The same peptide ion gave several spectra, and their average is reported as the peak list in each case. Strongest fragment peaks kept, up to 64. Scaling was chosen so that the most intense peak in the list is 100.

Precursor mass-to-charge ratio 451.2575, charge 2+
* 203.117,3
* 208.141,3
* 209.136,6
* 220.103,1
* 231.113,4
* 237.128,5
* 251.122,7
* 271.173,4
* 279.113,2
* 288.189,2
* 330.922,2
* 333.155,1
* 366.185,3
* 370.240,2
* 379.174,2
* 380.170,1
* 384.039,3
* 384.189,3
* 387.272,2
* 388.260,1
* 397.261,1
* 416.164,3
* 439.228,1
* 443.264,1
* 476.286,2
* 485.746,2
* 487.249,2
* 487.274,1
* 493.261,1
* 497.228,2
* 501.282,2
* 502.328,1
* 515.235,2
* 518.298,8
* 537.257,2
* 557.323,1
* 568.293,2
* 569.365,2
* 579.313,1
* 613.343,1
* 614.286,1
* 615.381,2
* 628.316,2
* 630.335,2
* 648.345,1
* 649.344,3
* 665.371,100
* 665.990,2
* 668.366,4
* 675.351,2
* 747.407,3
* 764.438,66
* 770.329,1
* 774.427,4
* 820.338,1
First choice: HVFMVLR 95%
Mods: none | Explained intensity: 78% | Backbone bonds with an ion: 5 of 6
Ion assignments: 203.117 internal MV-CO, 209.136 a2+, 231.113 internal MV, 237.128 b2+, 251.122 internal FM-CO, 271.173 y2-NH3+, 279.113 internal FM, 288.189 y2+, 366.185 b3-H2O+, 370.240 y3-NH3+, 384.189 b3+, 387.272 y3+, 497.228 b4-H2O+, 501.282 y4-NH3+, 515.235 b4+, 518.298 y4+, 614.286 b5+, 648.345 y5-NH3+, 665.371 y5+, 747.407 y6-NH3+, 764.438 y6+

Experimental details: This one is from Zea mays. Fragmentation method: CID.